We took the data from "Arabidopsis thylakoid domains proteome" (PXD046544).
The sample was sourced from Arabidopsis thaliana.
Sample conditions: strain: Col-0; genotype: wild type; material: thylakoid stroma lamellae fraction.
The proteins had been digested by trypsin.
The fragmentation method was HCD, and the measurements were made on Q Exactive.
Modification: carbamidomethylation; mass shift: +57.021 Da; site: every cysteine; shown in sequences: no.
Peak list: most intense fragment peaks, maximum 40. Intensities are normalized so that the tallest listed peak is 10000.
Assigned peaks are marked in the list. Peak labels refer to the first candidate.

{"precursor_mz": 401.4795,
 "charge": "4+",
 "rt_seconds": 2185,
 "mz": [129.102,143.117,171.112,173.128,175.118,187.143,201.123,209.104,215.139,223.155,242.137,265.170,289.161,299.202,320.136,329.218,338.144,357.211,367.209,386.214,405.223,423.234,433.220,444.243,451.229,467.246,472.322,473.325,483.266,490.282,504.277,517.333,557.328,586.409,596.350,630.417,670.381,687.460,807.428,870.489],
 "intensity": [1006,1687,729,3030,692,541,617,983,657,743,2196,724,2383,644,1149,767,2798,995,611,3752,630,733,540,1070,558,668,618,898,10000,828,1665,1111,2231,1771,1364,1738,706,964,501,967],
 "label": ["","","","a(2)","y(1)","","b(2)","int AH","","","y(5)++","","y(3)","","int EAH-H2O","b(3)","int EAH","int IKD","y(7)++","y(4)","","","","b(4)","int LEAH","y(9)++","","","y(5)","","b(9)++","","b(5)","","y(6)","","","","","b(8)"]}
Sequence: SIKDLLEAHIPPGGR
Confidence in the match: 0.99
Formula: C71H119N21O21; Calculated mass: 1601.8889 Da; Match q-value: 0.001; Cleavage: one end was not made by the enzyme; Order not fixed by the main ion series: S1-I2, E7-A8